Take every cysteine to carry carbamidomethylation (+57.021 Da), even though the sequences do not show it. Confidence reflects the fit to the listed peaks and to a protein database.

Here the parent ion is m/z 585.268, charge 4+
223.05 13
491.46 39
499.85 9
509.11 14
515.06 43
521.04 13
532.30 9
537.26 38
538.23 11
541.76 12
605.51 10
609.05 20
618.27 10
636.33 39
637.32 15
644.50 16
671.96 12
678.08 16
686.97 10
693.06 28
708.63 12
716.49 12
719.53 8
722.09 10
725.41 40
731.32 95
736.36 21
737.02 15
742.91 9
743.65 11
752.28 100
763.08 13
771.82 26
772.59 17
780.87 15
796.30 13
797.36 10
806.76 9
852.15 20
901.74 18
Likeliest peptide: FDNFAKGTKSM[Oxidation]LDACVKTCE
Posterior probability: 0.90
Chemical formula: C98H156N26O34S3; Calculated monoisotopic mass: 2337.0439 Da; Taxon: Schizosaccharomyces pombe; Precursor neutral mass: 2337.043 Da; Order not fixed by the main ion series: F1-D13, K17-E20
Labelled peaks: {"491.46": "b(13)+++", "515.06": "b(14)+++", "537.26": "y(4)+", "538.23": "y(4)+ M+1", "618.27": "y(5)-H2O+", "636.33": "y(5)+", "637.32": "y(5)+ M+1", "731.32": "y(19)+++ or b(19)+++", "736.36": "b(13)++", "763.08": "b(14)-H2O++", "771.82": "b(14)++", "796.30": "y(6)+", "852.15": "b(15)++", "901.74": "b(16)++"}

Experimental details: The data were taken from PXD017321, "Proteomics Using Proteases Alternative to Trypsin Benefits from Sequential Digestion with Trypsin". Sample origin: Schizosaccharomyces pombe OY26. Recorded for this sample: strain: oy26; material: whole cell lysate; extract: in-gel digest with GluC. Digestion of the proteins employed Glu-C. Acquired on LTQ Orbitrap Elite with CID. Fragment tolerance: 0.5 m/z.